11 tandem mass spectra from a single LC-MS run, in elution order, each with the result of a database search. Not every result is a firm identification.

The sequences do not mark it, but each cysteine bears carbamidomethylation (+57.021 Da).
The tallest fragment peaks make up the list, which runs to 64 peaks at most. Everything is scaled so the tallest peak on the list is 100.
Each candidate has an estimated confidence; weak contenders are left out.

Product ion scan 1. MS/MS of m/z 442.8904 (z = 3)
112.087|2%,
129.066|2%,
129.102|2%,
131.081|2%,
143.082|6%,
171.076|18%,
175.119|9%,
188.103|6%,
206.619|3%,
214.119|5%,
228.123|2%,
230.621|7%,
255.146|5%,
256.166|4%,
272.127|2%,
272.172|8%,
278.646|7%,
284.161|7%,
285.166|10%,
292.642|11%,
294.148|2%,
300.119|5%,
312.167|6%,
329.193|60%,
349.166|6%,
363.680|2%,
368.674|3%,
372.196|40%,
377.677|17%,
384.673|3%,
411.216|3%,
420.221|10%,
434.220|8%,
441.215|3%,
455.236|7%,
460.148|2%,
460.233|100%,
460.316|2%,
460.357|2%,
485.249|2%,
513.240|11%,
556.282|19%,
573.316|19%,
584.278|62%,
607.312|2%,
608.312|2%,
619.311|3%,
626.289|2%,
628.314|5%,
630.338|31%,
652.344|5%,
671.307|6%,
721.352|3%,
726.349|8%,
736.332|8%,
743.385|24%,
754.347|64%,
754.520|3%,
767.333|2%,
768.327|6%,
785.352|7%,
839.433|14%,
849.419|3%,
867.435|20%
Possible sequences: {"VSAGPGPMGLMGPR": 0.85, "something unlisted": 0.15}
Annotated peaks:
y4 460.233
b9 754.347
y3 329.193
y6 630.338
b10 867.435
y5 573.316
y1 175.119
y2 272.172
y5-NH3++ 278.646
y4++ 230.621
y3-NH3 312.167
y2-NH3 255.146
int(AG) 129.066
imm. R-NH3 112.087

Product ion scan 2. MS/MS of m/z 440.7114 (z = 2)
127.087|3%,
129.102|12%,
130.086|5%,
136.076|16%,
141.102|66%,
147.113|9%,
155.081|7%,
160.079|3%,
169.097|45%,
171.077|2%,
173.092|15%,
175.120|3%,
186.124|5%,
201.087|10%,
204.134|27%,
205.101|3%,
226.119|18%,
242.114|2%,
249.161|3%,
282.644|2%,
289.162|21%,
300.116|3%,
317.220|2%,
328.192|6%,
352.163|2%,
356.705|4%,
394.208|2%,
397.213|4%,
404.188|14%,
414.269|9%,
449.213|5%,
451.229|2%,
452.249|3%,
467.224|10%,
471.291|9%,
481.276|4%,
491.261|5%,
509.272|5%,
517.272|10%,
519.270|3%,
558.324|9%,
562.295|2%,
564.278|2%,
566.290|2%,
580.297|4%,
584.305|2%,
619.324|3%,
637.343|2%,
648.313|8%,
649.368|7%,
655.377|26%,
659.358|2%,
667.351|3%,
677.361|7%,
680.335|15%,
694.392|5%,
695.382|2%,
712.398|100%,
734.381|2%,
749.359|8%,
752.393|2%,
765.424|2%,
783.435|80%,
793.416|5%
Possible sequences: {"AEYLN[Deamidated]NR": 0.75, "something unlisted": 0.25}
Annotated peaks:
y2 289.162
imm. Y 136.076
a2 173.092
y5 680.335
y3 404.188
b2 201.087
y4 517.272
y1 175.120

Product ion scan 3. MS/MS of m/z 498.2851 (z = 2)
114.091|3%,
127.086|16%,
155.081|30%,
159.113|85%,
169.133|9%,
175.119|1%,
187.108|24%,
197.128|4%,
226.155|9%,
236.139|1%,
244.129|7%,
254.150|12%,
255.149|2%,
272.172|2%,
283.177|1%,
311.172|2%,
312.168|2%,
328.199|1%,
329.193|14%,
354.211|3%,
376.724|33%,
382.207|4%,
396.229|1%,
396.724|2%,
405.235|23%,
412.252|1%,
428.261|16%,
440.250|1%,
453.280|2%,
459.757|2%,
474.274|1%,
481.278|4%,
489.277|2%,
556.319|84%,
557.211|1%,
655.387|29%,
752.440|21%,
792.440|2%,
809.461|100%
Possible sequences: {"SVGPVGAVGPR": 0.99}
Annotated peaks:
y9 809.461
a2 159.113
y6 556.319
y8++ 376.724
int(GP) 155.081
y7 655.387
b2 187.108
y9++ 405.235
y8 752.440
int(GP-CO) 127.086
y4 428.261
y3 329.193
int(VGP) 254.150
int(PV-CO) 169.133
b3 244.129
int(PV) 197.128
int(PVGAVG) 481.278
int(GPVG) 311.172
prec-H2O++ 489.277
y2 272.172
y9-NH3 792.440
y3-NH3 312.168
y9-NH3++ 396.724
y7++ 328.199
a5 412.252
y1 175.119
b5 440.250

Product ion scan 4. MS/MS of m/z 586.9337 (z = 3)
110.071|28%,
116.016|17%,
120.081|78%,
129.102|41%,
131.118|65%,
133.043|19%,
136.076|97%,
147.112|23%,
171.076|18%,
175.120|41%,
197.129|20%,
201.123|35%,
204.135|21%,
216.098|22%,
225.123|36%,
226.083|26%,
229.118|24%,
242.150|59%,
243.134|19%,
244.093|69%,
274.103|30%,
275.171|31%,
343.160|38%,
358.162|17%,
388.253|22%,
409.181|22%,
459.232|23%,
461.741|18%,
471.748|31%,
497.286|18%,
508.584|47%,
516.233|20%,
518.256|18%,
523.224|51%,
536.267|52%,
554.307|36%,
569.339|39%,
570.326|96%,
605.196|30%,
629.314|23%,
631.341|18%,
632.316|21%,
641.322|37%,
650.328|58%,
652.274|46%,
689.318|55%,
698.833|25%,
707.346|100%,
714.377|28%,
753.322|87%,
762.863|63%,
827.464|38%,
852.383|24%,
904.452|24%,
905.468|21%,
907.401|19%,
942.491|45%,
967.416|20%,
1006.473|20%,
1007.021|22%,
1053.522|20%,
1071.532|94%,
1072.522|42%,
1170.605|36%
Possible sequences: {"ASDLELYDVTENSM[Oxidation]R": 0.99}
Annotated peaks:
imm. Y 136.076
y6 753.322
y6-CH4SO 689.318
y4 523.224
y5 652.274
y1 175.120
b3 274.103
y7 852.383
y4-CH4SO 459.232
b6 629.314
y3 409.181
b5 516.233
y8 967.416
b9 1006.473
b8 907.401
int(DLE) 358.162

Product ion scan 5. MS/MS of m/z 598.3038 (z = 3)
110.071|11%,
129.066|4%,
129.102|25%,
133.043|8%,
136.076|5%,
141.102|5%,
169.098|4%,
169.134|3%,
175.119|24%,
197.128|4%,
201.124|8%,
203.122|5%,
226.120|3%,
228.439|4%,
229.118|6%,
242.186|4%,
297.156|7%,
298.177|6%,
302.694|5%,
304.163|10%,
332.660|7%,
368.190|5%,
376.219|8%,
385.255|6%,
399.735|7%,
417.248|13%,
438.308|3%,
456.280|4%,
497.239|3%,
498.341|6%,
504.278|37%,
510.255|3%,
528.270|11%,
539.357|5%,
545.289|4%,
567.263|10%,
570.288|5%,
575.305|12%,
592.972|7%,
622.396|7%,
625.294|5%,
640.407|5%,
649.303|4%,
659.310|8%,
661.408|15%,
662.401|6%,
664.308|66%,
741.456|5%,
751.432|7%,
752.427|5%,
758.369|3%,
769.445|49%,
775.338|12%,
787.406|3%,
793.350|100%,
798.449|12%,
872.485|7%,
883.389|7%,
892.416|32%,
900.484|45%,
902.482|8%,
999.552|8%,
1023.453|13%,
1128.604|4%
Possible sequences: {"KLPVTTEMVECSLER selected as M+1": 0.99}
Annotated peaks:
y6 793.350
y5 664.308
b7 769.445
b8 900.484
y4 504.278
y7 892.416
y1 175.119
y3 417.248
y8 1023.453
y6-H2O 775.338
int(PVTTE) 528.270
y2 304.163
b9 999.552
int(PVTTEM) 659.310
int(VT) 201.124
imm. C(cam) 133.043
b7-H2O++ 376.219
b7-H2O 751.432
b6-H2O 622.396
y5++ 332.660
int(PVT) 298.177
int(VE) 229.118
b5 539.357
b6 640.407
b7-NH3 752.427
int(PV) 197.128
b2 242.186
b10 1128.604
int(PV-CO) 169.134
b4 438.308

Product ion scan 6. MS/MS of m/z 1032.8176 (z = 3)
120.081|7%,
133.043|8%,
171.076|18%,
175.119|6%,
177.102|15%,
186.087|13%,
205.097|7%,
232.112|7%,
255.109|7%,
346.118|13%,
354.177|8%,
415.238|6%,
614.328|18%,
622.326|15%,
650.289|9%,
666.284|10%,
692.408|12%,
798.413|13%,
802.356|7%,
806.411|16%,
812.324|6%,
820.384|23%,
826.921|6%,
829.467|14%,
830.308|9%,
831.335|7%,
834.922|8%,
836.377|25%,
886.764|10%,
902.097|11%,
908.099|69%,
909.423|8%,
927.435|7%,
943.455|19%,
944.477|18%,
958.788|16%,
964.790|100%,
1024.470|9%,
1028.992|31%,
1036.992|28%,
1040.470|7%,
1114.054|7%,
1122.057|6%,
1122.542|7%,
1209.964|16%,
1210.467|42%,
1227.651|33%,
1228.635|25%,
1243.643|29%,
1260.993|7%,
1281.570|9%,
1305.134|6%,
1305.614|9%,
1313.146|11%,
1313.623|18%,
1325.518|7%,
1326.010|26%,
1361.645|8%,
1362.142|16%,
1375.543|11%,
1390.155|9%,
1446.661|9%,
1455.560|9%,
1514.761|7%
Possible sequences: {"GFP[Oxidation]GP[Oxidation]P[Oxidation]GPDGLP[Oxidation]GSMGP[Oxidation]P[Oxidation]GTPSVDHGFLVTR": 0.15, "GFP[Oxidation]GP[Oxidation]PGP[Oxidation]DGLP[Oxidation]GSMGPP[Oxidation]GTP[Oxidation]SVDHGFLVTR": 0.15, "GFP[Oxidation]GPP[Oxidation]GP[Oxidation]DGLP[Oxidation]GSMGP[Oxidation]P[Oxidation]GTPSVDHGFLVTR": 0.05, "something unlisted": 0.65}
Localization is not certain.
Annotated peaks, taking the likeliest candidate:
y29+++ 964.790
y11 1227.651
y20++ 1028.992
y11++ 614.328
y15++ 806.411
y27++ 13C 1362.142
a2 177.102
y7 829.467
y6 692.408
y28++ 1390.155
y27++ 1361.645
y16++ 834.922
b11 1040.470
y22++ 1114.054
b2 205.097
imm. F 120.081
y1 175.119
y7++ 415.238

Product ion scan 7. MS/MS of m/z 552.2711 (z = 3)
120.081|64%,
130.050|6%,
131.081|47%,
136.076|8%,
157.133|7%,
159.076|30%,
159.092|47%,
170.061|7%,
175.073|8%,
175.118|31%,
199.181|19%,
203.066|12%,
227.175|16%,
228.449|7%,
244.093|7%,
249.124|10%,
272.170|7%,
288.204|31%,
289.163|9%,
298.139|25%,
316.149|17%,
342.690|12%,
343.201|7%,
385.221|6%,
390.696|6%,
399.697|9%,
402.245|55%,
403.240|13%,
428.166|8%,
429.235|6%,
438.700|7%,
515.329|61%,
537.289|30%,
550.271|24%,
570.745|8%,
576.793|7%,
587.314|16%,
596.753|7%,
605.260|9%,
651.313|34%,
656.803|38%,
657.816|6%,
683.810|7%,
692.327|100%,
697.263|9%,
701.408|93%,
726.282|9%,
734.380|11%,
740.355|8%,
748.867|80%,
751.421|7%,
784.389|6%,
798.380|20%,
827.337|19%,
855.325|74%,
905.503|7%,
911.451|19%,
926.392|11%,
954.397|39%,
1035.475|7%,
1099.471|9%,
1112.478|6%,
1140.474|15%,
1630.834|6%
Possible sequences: {"SALACSNEVWILNR + a sodium ion in place of a proton (+21.982 Da) (site open)": 0.90}
Annotated peaks:
y11++ 692.327
y5 701.408
y12++ 748.867
b8 855.325
y4 515.329
y3 402.245
a2 131.081
imm. W 159.092
b9 954.397
y10++ 656.803
y1 175.118
b2 159.076
a8 827.337
int(IL-CO) 199.181
int(IL) 227.175
b10 1140.474
y5-NH3++ 342.690
y2 289.163
y12-NH3++ 740.355
y11-NH3++ 683.810
y9++ 576.793
b4 343.201
y13++ 784.389
y3-NH3 385.221
a10 1112.478

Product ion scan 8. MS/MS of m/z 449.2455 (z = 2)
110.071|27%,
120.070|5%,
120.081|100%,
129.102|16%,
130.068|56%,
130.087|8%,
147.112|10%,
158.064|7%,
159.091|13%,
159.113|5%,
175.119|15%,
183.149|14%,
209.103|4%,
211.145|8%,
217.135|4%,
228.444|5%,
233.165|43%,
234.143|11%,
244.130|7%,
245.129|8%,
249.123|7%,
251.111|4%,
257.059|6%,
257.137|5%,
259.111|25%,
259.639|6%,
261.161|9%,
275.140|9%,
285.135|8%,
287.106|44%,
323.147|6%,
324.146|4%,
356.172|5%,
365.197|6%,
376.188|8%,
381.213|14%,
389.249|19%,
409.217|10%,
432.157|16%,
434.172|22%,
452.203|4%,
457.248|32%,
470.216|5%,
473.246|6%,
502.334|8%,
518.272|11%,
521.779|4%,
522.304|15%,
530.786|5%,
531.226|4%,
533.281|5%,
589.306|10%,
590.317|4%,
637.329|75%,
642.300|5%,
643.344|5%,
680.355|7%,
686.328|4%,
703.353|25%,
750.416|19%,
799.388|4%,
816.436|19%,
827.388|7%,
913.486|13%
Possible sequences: {"FLDLFSR": 0.98}
Annotated peaks:
imm. F 120.081
y5 637.329
a2 233.165
y6 750.416
y4 522.304
y1 175.119
y3 409.217
b2 261.161
y2-NH3 245.129
b3 376.188

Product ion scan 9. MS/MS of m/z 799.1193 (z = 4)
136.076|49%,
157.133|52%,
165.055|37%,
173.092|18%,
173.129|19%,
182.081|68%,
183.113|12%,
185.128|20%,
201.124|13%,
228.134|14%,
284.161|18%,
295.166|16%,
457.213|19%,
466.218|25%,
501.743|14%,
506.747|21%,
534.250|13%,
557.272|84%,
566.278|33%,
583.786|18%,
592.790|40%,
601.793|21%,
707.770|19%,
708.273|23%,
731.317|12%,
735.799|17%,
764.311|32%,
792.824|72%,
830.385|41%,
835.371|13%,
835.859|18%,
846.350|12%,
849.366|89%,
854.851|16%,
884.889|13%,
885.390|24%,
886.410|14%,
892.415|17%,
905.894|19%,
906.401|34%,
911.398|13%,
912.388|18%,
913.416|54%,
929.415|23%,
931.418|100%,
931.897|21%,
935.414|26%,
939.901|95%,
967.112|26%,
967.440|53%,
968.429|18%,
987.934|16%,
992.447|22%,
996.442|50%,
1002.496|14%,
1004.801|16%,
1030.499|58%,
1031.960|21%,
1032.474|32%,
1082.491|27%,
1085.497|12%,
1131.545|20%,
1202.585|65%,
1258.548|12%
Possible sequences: {"ALCDRDVTVTAIGIGDMFHETHESENLY": 0.99}
Annotated peaks:
b8 931.418
y16++ 939.901
b10-H2O++ 557.272
y1 182.081
b11 1202.585
b9 1030.499
b8-H2O 913.416
b26+++ 13C 967.440
a2 157.133
y17++ 996.442
imm. Y 136.076
b7 830.385
b11-H2O++ 592.790
b10++ 566.278
y19++ 1082.491
b26+++ 967.112
b8++ 466.218
y8 992.447
b11++ 601.793
b9-H2O++ 506.747
y18++ 1031.960
b10 1131.545
b2 185.128
int(VT-CO) 173.129
b8-H2O++ 457.213
int(TA) 173.092
y17-NH3++ 987.934
y2 295.166
b27+++ 1004.801
y14++ 854.851
b17-NH3++ 886.410
int(NL) 228.134
y15++ 911.398
int(VT) 201.124
y14-NH3++ 846.350
int(VT-H2O) 183.113
y10 1258.548
b6 731.317

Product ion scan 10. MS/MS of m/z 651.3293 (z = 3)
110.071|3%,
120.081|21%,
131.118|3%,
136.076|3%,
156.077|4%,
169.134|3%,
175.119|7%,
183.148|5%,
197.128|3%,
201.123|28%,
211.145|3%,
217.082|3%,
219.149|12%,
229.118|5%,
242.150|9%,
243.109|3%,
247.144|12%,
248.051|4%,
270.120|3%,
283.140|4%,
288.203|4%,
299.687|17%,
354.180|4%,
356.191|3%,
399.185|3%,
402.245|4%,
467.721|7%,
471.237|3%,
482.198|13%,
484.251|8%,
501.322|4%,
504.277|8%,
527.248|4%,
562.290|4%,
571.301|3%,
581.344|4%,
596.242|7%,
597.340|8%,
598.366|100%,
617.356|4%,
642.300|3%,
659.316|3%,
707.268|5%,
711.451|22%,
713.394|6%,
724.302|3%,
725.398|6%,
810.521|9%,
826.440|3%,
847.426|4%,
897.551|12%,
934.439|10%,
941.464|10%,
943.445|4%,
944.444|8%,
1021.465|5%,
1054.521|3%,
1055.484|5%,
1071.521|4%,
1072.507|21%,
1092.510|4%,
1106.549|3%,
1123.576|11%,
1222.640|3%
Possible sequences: {"FVLPANAFASPLQNPDNH": 0.99}
Annotated peaks:
imm. F 120.081
y4 482.198
b2 247.144
a2 219.149
y8 934.439
y5 596.242
y8++ 467.721
b7 713.394
y6-NH3 707.268
y9 1021.465
int(PAN) 283.140
int(PANA) 354.180
y1 156.077
y10 1092.510
y2 270.120
y6 724.302
imm. H 110.071
int(LQN) 356.191

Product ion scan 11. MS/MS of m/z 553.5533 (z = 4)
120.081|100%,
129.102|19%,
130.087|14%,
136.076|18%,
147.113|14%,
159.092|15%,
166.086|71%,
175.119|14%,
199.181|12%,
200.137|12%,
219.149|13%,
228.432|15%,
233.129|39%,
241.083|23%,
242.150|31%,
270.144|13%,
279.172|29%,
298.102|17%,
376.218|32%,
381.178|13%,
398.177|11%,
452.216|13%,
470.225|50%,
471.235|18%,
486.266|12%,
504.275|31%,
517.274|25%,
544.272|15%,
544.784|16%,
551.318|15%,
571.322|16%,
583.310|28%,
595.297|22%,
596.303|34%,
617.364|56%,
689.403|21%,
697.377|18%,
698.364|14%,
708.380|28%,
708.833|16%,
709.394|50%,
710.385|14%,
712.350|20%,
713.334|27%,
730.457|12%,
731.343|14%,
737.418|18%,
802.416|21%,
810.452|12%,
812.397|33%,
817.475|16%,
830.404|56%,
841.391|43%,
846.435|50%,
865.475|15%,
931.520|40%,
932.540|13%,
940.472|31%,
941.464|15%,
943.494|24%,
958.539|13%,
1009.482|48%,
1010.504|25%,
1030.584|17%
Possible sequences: {"PTAAELEEVLQVNSLIQTQK": 0.99}
Annotated peaks:
y5 617.364
b5 470.225
b8 841.391
y8 931.520
y3 376.218
b9 940.472
y4 504.275
a3 242.150
b6 583.310
b7 712.350
y1-H2O 129.102
y9 1030.584
y7 817.475
y10-NH3++ 571.322
y1 147.113
y1-NH3 130.087
b5-H2O 452.216
b3 270.144
y4-H2O 486.266
y6 730.457

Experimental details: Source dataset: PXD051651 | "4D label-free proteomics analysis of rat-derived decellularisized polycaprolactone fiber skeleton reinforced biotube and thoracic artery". Organism: Rattus norvegicus. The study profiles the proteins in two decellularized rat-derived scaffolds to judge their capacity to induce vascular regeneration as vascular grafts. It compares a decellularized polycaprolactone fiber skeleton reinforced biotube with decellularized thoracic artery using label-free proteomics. The sample: material: decellularized polycaprolactone fiber reinforced biotube. Cleaved with trypsin. Which instrument and fragmentation? Orbitrap Fusion and HCD.